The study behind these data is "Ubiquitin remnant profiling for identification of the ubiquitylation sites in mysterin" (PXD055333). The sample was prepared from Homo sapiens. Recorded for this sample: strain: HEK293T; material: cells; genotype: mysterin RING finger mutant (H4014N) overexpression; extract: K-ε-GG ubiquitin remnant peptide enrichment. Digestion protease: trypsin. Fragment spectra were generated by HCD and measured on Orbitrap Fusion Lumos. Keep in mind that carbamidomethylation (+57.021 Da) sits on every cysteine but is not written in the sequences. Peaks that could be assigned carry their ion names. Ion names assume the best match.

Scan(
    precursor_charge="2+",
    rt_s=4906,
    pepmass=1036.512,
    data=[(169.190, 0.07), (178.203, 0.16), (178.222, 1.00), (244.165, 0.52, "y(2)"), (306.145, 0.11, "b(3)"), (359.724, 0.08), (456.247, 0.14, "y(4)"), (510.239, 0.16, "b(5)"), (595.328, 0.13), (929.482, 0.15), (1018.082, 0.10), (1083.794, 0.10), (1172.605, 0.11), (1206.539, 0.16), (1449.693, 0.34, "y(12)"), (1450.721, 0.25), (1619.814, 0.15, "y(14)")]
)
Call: AAYFGIYDTAK(+114.04)GMLPDPK (confidence 0.90)
Modified residues: a diglycine remnant of ubiquitin on K11
Elemental formula: C95H142N22O28S
Theoretical neutral mass: 2071.0085 Da
Matched intensity: 38%
Measured neutral mass: 2071.009 Da